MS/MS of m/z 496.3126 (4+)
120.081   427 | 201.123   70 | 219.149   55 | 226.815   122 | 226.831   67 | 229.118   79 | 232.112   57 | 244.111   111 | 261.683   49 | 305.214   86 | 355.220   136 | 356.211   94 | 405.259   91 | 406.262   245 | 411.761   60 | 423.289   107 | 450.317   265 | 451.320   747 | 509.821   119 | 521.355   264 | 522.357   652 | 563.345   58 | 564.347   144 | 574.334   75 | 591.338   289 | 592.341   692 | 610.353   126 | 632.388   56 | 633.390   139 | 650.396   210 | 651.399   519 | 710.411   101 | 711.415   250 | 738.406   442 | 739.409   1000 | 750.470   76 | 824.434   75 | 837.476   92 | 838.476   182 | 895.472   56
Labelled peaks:
- cleaved tag, 305.214
- b4(2+), 355.220
- b5(2+), 411.761
- y1, 451.320
- b7-18(2+), 509.821
Interpretation: (tmtpro)-VAPHILTVAPDLK(tmtpro)
Probability: 90%
Elemental formula: C80[13C]14H158N18[15N]4O23 | Precursor error: -0.4 ppm | Backbone bonds with an ion: 3 of 12 | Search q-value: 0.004 | Precursor neutral mass: 1981.221 Da | Order taken from the database: V1-H4, L6-L12

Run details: The sample comes from Bdellovibrio bacteriovorus HD100. Recorded for this sample: strain: HD100 and K-12 MG1655; material: cell pellet; genotype: wild type; medium: Ca/HEPES buffer. The enzyme used for digestion was trypsin. Analysis was carried out on Orbitrap Fusion Lumos.